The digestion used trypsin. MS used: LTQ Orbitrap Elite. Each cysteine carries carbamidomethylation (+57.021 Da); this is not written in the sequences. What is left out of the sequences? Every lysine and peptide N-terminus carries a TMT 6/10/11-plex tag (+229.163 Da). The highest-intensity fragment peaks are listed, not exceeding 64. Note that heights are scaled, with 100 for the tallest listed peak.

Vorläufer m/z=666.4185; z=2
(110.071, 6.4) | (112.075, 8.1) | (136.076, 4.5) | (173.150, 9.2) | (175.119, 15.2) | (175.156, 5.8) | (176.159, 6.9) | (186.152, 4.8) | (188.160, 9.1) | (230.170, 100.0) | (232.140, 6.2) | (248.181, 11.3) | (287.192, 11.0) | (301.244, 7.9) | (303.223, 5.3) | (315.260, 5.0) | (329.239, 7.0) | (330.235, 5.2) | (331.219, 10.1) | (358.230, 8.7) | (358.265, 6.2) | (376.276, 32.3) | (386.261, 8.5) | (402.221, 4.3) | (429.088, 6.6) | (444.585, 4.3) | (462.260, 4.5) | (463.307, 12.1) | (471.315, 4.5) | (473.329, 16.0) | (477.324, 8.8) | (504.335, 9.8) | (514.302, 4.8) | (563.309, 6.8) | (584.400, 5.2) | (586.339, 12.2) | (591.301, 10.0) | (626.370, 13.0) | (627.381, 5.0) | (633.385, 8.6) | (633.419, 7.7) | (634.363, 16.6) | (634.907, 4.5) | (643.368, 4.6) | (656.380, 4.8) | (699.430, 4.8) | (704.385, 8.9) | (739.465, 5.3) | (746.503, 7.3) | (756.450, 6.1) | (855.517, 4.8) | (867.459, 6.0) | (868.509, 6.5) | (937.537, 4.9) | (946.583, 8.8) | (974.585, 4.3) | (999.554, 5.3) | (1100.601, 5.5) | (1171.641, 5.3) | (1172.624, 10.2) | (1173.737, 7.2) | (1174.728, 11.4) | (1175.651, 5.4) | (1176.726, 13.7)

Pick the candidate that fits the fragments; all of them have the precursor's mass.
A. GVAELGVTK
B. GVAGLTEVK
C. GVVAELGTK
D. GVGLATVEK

It is A, GVAELGVTK. b and y ions that find a matching peak: 11 for A, 4 for B, 6 for C and 4 for D.

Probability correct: 99%
Marked peaks: y1 376.276, y2 477.324, y4 633.419, y5 746.503, y7 946.583, b1 287.192, b2 386.261, b4 586.339, b5 699.430, b6 756.450, b7 855.517, a2 358.265, intact tag 230.170